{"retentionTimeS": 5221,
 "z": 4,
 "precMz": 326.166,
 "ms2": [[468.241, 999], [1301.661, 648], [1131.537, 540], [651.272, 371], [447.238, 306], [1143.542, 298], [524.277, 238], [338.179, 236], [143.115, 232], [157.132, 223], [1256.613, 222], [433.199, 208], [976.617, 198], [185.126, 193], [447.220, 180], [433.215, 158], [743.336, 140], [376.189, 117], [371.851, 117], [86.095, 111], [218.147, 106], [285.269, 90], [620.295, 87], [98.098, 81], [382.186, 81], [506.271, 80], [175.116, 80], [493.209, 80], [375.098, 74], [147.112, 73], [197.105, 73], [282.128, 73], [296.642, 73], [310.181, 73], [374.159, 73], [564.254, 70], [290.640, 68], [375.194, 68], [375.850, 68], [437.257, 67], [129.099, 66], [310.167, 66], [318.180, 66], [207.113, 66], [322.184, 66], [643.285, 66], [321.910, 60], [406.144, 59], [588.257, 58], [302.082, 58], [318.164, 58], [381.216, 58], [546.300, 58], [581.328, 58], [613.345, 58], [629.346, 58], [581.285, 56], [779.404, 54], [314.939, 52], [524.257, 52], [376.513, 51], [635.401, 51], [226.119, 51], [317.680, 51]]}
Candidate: (cam)-IC(cam)GRPHSVYR
Est. probability: 0.60
Runners-up: IC(cam)GRPH(cam)SVYR (0.20)
Peak annotations under the best match:
ion	m/z
immonium L/I	86.095
a1	143.115
y1	175.116
p-NH3⁴⁺	321.910
y2	338.179
b9³⁺	376.513
b7²⁺	433.215
y3	437.257
y4-H2O	506.271
y4	524.277
y9	1131.537

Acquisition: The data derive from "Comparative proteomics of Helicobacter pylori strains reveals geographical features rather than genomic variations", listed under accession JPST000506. Experimental condition: organism: Helicobacter pylori. For digestion, trypsin was used.